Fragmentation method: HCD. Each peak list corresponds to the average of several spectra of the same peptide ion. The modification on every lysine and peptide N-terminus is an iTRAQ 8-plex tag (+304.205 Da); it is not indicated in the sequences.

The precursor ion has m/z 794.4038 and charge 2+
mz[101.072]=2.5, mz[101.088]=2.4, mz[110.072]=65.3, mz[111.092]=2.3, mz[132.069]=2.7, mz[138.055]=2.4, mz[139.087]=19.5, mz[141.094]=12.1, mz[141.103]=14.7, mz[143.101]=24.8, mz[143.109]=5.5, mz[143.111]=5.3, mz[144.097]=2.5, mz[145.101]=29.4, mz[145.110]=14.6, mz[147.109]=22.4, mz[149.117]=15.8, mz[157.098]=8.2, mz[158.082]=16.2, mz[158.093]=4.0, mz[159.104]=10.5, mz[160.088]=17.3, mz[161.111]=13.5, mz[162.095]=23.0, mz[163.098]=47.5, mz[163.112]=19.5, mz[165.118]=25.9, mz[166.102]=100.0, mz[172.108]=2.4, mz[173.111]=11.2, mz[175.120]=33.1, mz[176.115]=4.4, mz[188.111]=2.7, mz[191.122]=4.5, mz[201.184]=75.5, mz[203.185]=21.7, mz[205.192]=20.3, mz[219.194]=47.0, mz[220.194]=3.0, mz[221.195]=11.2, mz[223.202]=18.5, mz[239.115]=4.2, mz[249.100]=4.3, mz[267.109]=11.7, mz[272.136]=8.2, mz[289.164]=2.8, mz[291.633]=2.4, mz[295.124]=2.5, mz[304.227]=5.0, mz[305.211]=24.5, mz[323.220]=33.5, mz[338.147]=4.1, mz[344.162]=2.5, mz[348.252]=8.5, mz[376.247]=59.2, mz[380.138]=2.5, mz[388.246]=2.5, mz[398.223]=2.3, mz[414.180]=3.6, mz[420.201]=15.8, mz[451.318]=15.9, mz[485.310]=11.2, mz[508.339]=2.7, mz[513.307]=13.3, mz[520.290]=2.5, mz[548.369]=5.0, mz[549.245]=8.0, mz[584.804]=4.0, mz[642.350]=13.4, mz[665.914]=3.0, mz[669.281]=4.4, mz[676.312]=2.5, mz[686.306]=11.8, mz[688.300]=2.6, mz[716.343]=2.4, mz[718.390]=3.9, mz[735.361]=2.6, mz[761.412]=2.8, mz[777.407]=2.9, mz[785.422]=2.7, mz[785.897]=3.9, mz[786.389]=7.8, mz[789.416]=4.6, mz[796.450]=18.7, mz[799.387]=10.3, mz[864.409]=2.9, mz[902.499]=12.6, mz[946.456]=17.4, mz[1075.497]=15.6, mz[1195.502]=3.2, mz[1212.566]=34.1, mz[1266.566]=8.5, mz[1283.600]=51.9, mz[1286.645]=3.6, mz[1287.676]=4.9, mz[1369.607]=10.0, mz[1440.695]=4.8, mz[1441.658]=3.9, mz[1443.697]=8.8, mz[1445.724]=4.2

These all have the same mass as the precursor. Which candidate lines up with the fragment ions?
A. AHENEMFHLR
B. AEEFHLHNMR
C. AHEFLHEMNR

C, peptide AHEFLHEMNR.

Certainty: 99%
Peak labels:
m/z 110.07: imm. H
m/z 376.25: b1
m/z 1212.57: y9
m/z 175.12: y1
m/z 305.21: intact tag
m/z 946.46: y7
m/z 420.20: y3
m/z 1075.50: y8
m/z 642.35: b3
m/z 513.31: b2
m/z 902.50: b5
m/z 686.31: y5
m/z 485.31: a2
m/z 799.39: y6
m/z 348.25: a1
m/z 272.14: y2-NH3
m/z 549.25: y4
m/z 789.42: b4
m/z 669.28: y5-NH3
m/z 158.09: y1-NH3
m/z 584.80: b7^2
m/z 785.90: prec-NH3^2
m/z 414.18: int. HEF
m/z 289.16: y2
m/z 520.29: b6^2
m/z 398.22: int. FLH